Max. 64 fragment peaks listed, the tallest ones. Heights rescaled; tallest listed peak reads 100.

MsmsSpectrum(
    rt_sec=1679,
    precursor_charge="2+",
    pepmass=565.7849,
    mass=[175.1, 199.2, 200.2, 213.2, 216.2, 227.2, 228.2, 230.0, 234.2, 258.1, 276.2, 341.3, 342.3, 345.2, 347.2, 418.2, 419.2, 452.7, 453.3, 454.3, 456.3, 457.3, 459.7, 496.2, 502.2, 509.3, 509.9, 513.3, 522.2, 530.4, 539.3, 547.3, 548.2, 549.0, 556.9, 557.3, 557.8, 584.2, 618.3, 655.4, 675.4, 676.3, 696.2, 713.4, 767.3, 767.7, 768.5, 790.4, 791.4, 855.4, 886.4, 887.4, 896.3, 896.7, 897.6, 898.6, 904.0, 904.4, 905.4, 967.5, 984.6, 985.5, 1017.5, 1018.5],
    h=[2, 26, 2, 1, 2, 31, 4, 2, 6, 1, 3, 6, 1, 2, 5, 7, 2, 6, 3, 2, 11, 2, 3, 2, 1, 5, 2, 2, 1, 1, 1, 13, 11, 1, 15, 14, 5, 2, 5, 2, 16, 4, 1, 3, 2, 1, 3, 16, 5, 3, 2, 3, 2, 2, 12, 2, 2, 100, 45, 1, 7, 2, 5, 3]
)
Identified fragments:
  199.2 a2
  227.2 b2
  276.2 y2
  341.3 b3
  347.2 y3
  418.2 y4
  419.2 y4 isotope
  452.7 y9++
  456.3 b4
  457.3 b4 isotope
  509.3 y10++
  513.3 b5
  547.3 y5
  556.9 parent-H2O++
  618.3 y6
  675.4 y7
  676.3 y7 isotope
  713.4 b7
  790.4 y8
  791.4 y8 isotope
  855.4 b9
  887.4 y9-NH3
  904.4 y9
  905.4 y9 isotope
  984.6 b10
  985.5 b10 isotope
  1017.5 y10
  1018.5 y10 isotope
Possible peptides:
1. ILNDGAEAAEK (firm, 99%)
Monoisotopic mass: 1129.5615 Da
Backbone bonds with an ion: 10 of 10
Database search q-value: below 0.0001
Source protein: tryptophan--tRNA ligase (AB1Y20_019789, A0AB34JVY8)
Position in protein: 396-406
Species: Prymnesium parvum
Neutral mass: 1129.555 Da
Stretches of unproven order: none

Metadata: Sample organism: Prymnesium parvum. Experimental condition: strain: 12B1; material: lyophilized cell pellet; extract: tryptic peptides (urea/SDS lysate). Proteins were digested with trypsin. MS2 spectra: CID, acquired on Orbitrap Fusion. Low-resolution MS/MS; allow 0.5 m/z on fragment masses.